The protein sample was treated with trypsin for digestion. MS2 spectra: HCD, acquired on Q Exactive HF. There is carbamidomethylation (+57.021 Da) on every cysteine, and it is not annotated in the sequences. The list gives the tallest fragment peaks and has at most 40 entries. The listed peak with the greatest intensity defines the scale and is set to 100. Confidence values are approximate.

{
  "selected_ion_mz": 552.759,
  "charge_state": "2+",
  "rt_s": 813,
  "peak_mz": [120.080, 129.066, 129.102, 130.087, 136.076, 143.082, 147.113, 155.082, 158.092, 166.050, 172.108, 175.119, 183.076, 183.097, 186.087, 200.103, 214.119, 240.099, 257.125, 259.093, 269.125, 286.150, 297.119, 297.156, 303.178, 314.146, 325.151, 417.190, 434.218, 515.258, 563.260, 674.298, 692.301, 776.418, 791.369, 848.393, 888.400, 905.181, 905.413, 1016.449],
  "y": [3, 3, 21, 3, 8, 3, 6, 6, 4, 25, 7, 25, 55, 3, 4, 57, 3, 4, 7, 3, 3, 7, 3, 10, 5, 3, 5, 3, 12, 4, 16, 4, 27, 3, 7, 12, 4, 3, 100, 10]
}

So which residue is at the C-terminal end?
Arginine, R.

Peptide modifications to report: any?
Nope.

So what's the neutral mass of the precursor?
By the relation M = (m/z − 1.00728) × 2, M is 1103.503 Da.

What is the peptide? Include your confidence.
AQGGVEEMQR
Conf.: high
Next best: -

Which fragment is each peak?
mz,ion
175.12,y1
303.18,y2
434.22,y3
563.26,y4
692.30,y5
791.37,y6
848.39,y7
905.41,y8
200.10,b2
257.13,b3
314.15,b4
158.09,y1-NH3
286.15,y2-NH3
417.19,y3-NH3
674.30,y5-H2O
1016.45,y9-NH3
183.08,b2-NH3
240.10,b3-NH3
297.12,b4-NH3
172.11,a2
186.09,internal QG
214.12,internal GGV
259.09,internal EE

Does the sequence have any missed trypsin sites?
No.

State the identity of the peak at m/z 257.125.
Identity of m/z 257.125: b3 - the first 3 residues (AQG), charge 1+.

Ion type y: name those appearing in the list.
y1, y2, y3, y4, y5, y6, y7 and y8.